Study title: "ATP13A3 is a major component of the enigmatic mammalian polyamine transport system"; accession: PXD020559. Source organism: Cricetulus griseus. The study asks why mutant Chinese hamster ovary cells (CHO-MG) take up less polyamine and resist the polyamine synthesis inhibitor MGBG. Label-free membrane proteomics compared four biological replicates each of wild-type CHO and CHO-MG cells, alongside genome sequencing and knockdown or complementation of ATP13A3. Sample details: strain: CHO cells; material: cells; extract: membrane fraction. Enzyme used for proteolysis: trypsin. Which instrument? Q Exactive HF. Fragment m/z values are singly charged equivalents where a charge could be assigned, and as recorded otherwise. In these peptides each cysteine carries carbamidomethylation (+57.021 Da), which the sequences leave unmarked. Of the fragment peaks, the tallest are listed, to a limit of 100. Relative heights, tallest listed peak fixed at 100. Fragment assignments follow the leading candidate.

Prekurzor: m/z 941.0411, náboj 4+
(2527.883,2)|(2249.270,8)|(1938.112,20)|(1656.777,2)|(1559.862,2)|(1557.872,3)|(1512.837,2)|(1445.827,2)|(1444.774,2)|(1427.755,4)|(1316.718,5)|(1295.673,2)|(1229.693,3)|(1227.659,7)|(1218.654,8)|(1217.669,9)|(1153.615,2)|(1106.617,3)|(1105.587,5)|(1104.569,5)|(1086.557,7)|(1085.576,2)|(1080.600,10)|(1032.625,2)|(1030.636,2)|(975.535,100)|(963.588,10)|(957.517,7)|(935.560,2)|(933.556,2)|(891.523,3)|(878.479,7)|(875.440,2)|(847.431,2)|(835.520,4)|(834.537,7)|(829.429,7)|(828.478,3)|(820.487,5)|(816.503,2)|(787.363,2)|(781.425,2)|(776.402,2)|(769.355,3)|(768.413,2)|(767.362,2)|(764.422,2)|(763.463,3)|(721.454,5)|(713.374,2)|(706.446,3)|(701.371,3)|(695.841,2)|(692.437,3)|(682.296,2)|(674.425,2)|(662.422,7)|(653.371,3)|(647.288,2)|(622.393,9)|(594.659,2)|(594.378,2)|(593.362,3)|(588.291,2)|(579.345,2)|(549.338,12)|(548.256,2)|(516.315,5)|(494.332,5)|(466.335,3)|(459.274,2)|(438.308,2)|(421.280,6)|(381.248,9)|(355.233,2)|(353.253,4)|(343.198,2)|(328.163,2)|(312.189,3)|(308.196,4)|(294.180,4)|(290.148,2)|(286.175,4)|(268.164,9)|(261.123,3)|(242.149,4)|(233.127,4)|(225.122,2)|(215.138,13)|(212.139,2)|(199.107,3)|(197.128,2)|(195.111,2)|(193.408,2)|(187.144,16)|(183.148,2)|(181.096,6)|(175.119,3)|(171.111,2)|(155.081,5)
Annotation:
m/z 516.315: y(5)
m/z 653.371: y(6)
m/z 781.425: y(7)
m/z 878.479: y(8)
m/z 975.535: y(9)
m/z 1104.569: y(10)
m/z 1217.669: y(11)
m/z 1316.718: y(12)
m/z 1444.774: y(13)
m/z 1557.872: y(14)
m/z 1938.112: y(18)
m/z 2249.270: y(21)
m/z 215.138: b(2)
m/z 286.175: b(3)
m/z 593.362: b(6)
m/z 706.446: b(7)
m/z 1512.837: b(14)
m/z 1086.557: y(10)-H2O
m/z 1427.755: y(13)-NH3
m/z 197.128: b(2)-H2O
m/z 268.164: b(3)-H2O
m/z 816.503: b(8)-H2O
m/z 1030.636: b(10)-H2O
m/z 187.144: a(2)
m/z 155.081: GP internal
m/z 171.111: GL internal
m/z 181.096: PT-H2O internal
m/z 195.111: PP internal
m/z 199.107: PT internal
m/z 233.127: PY-CO internal
m/z 242.149: LQ internal
m/z 261.123: PY internal
m/z 294.180: PTL-H2O internal
m/z 308.196: PPL internal
m/z 312.189: PTL internal
m/z 343.198: QIT internal
m/z 355.233: LLQ internal
m/z 381.248: LPGL internal
m/z 421.280: PPLL internal
m/z 494.332: PGLLL internal
m/z 549.338: PPLLQ internal
m/z 579.345: PTLPGL internal
m/z 622.393: PGLLLQ internal
m/z 662.422: PPLLQI internal
Proposed peptides:
- TLAPPLLQITGPYFPTLPGLLLQVLEPPQHGALQK (90%)
Chemical formula: C179H286N42O46
Calculated monoisotopic mass: 3760.1331 Da
Mass error: +0.6 ppm
Share of listed intensity explained: 66%
Bonds covered: 16 of 34
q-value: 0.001
Order not fixed by the main ion series: T1-L2, P4-L6, Q8-F14, P15-L17, P18-L21, G31-K35